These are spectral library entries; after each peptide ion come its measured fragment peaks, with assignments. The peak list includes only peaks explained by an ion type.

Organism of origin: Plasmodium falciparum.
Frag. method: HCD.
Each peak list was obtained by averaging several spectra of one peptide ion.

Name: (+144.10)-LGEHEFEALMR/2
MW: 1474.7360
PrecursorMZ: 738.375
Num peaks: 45
110.072 78 immonium H
145.109 100 tag ion
158.092 17 y1-NH3
175.119 94 y1
230.198 26 a1
239.114 10 internal EH-CO
249.098 11 internal EH-H2O
258.194 29 b1
267.109 24 internal EH
277.119 10 internal EF
289.133 23 y2-NH3
306.120 9 internal GEH-H2O
306.160 14 y2
315.215 8 b2
324.131 15 internal GEH
348.155 16 internal FEA
355.684 22 b5++
402.217 14 y3-NH3
416.263 40 a3
419.244 12 y3
429.219 14 b6++
444.258 85 b3
453.174 15 internal GEHE
490.282 65 y4
493.740 41 b7++
516.751 10 y8++
529.258 40 b8++
543.221 8 internal EHEF
553.323 30 a4
581.317 37 b4
609.783 7 y10++
619.324 18 y5
682.365 10 a5
710.361 37 b5
729.371 9 prec-H2O++
729.871 9 prec-H2O++ isotope
766.393 65 y6
857.429 10 b6
877.425 7 y7-H2O
895.436 53 y7
986.473 18 b7
1032.495 62 y8
1057.508 17 b8
1161.538 11 y9
1218.558 63 y10
Estimated confidence: near certain, 99%